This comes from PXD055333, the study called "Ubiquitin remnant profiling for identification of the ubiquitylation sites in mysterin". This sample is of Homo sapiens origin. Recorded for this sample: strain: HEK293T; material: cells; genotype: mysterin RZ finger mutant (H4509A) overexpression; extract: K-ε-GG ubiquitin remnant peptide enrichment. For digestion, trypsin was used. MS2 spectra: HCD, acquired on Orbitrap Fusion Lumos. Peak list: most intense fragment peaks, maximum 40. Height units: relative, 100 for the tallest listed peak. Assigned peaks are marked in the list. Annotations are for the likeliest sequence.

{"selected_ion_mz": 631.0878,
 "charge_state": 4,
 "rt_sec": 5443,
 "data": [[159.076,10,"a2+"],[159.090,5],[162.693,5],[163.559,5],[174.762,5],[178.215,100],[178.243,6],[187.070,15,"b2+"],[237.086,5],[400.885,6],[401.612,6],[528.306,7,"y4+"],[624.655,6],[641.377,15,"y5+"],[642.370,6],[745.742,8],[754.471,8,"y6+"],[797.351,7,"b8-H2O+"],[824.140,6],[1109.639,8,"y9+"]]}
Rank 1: GETPLDMALQNK[GG]NQLIIHMLK, 0.90
Formula: C109H185N31O33S2; Explained intensity: 30%; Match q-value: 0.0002; Measured neutral mass: 2520.322 Da; Residues the ladder does not order: G1-E2, T3-K12, N13-L15, H18-K21